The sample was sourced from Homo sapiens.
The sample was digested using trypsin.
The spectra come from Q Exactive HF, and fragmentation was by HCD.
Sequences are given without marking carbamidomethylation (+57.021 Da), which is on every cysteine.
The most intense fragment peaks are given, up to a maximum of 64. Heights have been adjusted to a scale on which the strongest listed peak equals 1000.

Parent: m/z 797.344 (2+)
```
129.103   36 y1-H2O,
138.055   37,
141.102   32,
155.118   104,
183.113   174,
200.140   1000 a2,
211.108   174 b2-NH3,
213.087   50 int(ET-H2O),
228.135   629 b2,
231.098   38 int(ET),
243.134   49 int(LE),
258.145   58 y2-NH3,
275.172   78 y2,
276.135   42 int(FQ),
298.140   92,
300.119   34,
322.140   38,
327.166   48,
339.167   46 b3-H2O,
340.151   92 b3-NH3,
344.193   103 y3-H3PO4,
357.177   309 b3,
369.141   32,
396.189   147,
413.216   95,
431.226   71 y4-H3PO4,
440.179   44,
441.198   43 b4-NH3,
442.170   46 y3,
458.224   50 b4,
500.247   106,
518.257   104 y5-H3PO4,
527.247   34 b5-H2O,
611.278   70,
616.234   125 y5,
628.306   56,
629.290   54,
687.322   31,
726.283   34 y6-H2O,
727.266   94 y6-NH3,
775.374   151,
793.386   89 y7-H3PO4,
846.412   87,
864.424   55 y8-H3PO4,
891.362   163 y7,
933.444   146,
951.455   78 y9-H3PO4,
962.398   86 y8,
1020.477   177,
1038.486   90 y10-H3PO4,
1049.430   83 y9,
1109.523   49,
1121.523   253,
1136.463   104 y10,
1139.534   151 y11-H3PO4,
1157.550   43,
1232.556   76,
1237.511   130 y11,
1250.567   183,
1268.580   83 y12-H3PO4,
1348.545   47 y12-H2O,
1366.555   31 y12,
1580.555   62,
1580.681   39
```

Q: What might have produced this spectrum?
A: NLETSSAFQSSS(ph)QK (prob. 98%)

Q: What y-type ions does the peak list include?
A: y2, y3, y5, y7, y8, y9, y10, y11 and y12.